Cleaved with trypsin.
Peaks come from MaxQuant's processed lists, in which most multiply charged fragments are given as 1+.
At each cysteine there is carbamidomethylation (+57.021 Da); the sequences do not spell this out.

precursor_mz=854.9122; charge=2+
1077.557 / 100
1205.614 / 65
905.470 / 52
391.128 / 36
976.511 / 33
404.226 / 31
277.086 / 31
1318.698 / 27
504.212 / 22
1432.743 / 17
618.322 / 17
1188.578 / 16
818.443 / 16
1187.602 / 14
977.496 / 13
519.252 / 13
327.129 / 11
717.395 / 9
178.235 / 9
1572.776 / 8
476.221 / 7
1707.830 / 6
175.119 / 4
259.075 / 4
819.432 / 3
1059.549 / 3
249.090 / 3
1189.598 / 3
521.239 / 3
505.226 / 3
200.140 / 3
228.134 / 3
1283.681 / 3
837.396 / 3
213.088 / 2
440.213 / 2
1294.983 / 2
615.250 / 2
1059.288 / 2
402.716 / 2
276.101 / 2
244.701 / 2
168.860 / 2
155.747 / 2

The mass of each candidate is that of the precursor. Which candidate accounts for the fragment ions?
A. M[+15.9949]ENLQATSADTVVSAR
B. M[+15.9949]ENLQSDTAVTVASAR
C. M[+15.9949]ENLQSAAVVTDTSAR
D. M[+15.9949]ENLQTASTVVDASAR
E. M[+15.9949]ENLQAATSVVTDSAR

Candidate D. Counting the matched b and y ions gives 10 for A, 9 for B, 8 for C, 15 for D and 8 for E.

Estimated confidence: near certain
Peaks accounted for: 175.119 y1+, 404.226 y4+, 519.252 y5+, 618.322 y6+, 717.395 y7+, 818.443 y8+, 905.470 y9+, 976.511 y10+, 1077.557 y11+, 1205.614 y12+, 1318.698 y13+, 1432.743 y14+, 277.086 b2+, 391.128 b3+, 504.212 b4+, 1059.549 y11-H2O+, 1187.602 y12-H2O+, 1188.578 y12-NH3+, 213.088 b2-CH4SO+, 259.075 b2-H2O+, 327.129 b3-CH4SO+, 440.213 b4-CH4SO+, 615.250 b5-NH3+, 249.090 a2+, 476.221 a4+, 200.140 int. NL-CO, 228.134 int. NL